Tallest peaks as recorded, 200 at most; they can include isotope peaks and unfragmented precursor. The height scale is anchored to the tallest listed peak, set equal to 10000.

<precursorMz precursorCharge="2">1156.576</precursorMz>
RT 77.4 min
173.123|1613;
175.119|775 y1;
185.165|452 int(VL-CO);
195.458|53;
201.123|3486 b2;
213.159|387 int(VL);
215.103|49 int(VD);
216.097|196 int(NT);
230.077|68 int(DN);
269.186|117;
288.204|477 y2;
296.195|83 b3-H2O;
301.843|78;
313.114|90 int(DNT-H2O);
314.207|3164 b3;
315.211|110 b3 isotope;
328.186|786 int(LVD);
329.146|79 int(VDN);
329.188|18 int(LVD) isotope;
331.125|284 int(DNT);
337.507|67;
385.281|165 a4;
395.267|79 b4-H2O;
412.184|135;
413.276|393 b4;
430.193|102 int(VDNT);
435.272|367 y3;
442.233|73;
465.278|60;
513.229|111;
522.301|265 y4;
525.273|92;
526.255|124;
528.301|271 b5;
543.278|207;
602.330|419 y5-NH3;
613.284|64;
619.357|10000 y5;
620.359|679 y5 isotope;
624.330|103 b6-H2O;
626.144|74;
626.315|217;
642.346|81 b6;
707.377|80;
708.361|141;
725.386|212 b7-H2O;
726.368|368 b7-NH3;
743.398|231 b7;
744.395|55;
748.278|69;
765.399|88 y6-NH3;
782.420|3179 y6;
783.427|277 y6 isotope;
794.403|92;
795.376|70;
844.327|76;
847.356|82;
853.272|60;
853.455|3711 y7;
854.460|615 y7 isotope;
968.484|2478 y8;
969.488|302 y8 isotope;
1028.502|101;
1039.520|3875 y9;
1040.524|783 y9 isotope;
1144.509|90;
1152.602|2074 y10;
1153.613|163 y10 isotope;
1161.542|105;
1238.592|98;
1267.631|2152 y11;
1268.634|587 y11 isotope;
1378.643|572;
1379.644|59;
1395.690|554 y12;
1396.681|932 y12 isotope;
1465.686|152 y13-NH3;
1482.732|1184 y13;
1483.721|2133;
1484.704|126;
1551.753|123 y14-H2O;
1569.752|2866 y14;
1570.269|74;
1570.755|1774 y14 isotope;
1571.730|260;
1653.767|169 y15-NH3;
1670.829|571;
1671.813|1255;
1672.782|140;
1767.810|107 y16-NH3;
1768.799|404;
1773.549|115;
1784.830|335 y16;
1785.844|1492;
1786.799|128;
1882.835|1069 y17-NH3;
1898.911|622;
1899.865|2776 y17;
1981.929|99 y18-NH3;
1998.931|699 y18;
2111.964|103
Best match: TVLVDNTSSQDIADAYPSFLR (confidence 99%)
Modified residues: none
Bond coverage: 19 of 20
Source protein: Homoserine dehydrogenase (SMACR_06351, A0A8S8ZYU5)
Taxon: Sordaria macrospora

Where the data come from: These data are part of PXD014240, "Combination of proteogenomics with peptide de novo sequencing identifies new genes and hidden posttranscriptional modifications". Sampled organism(s): Sordaria macrospora. Sample details: strain: R19027 (wild type); genotype: wild type; genome: PRJNA391581; material: mycelium; time: 7 days; medium: BMM liquid medium; method: trypsin digestion, pH 8. The protease here was trypsin.